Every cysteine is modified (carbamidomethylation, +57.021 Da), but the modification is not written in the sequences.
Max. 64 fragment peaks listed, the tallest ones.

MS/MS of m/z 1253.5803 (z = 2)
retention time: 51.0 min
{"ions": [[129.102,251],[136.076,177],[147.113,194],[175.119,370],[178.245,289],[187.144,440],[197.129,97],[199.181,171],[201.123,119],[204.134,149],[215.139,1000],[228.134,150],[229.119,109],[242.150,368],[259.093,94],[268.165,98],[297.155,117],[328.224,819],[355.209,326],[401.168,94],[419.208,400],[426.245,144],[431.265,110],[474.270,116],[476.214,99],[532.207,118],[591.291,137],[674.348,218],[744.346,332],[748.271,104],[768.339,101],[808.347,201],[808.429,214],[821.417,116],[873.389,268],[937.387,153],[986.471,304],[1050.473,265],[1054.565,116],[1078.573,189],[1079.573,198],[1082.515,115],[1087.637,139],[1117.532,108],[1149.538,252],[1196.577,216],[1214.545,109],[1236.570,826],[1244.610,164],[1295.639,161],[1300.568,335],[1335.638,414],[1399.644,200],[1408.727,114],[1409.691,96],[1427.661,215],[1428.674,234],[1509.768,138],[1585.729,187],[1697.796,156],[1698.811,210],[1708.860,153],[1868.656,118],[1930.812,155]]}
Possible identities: {"TLIIADDDSYVSYLEGCTAPM(ox)R": "90%"}
Formula: C107H168N26O39S2
Precursor error: +2.3 ppm
Bond coverage: 10 of 21
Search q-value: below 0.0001
Order not shown by the fragments: T1-L2, I4-Y10, S12-Y13, G16-C17, T18-A19, P20-M21
Fragment annotation:
175.119  y1
419.208  y3
591.291  y5
808.347  y7
937.387  y8
1050.473  y9
1300.568  y11
1399.644  y12
215.139  b2
328.224  b3
1698.811  b15
355.209  y3-64
426.245  y4-64
744.346  y7-64
873.389  y8-64
986.471  y9-64
1149.538  y10-64
1236.570  y11-64
1335.638  y12-64
1585.729  y14-64
1930.812  y17-64
197.129  b2-18
187.144  a2
136.076  Y immonium

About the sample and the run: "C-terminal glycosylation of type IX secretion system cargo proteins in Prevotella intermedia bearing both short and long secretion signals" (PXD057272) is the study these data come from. Sample organism: Prevotella intermedia ATCC 25611 = DSM 20706. Anaerobic culture 24 h; membrane, vesicle and culture fluid fractions; partial TFMS deglycosylation; SDS-PAGE into 12 gel segments, in-gel trypsin digestion; nanoLC-MS/MS on Orbitrap Fusion Lumos with FAIMS (-25/-45 V), HCD and targeted CID. Conditions of this sample: strain: ATCC 25611; medium: brain-heart infusion and tryptic soy broth with hemin, vitamin K and cysteine; time: 24 h growth. The proteins had been digested by trypsin. Measured on Orbitrap Fusion Lumos.